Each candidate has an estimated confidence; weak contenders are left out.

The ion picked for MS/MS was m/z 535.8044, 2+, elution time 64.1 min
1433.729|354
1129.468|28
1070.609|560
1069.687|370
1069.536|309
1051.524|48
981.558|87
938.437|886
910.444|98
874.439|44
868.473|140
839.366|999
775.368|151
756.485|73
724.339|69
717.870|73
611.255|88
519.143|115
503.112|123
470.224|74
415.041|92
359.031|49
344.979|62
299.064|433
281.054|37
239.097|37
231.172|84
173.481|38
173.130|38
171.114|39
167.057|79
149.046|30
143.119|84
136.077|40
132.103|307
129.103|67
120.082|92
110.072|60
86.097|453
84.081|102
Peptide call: KQHLVDFLA
Match confidence: 0.85
Modifications: none; Elemental formula: C50H79N13O13; Theoretical neutral mass: 1069.5920 Da; Error: +2.1 ppm; Protein match: Tyrosine--tRNA ligase, mitochondrial (YARS2, Q9Y2Z4); Position in protein: 179-187; Organism: Homo sapiens; Neutral mass: 1069.594 Da
What each peak is:
1433.729|354 "?"
1129.468|28 "?"
1070.609|560 "?"
1069.687|370 "?"
1069.536|309 "?"
1051.524|48 "?"
981.558|87 "b8"
938.437|886 "?"
910.444|98 "?"
874.439|44 "?"
868.473|140 "b7"
839.366|999 "?"
775.368|151 "?"
756.485|73 "?"
724.339|69 "?"
717.870|73 "?"
611.255|88 "?"
519.143|115 "?"
503.112|123 "?"
470.224|74 "?"
415.041|92 "?"
359.031|49 "?"
344.979|62 "?"
299.064|433 "?"
281.054|37 "?"
239.097|37 "?"
231.172|84 "?"
173.481|38 "?"
173.130|38 "?"
171.114|39 "?"
167.057|79 "?"
149.046|30 "?"
143.119|84 "?"
136.077|40 "?"
132.103|307 "?"
129.103|67 "?"
120.082|92 "imm F"
110.072|60 "imm H"
86.097|453 "imm L/I"
84.081|102 "imm K-NH3"

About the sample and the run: The origin of the sample is Homo sapiens. Experimental condition: run type: fraction series; strain: SK-N-MC expressing HLA-A*02:01; material: cells; health: Ewing sarcoma; treatment: untreated; extract: HLA class I peptides (bb7.2 immunoprecipitation); fraction: 5. Digestion enzyme: none used. Recorded on Orbitrap Fusion.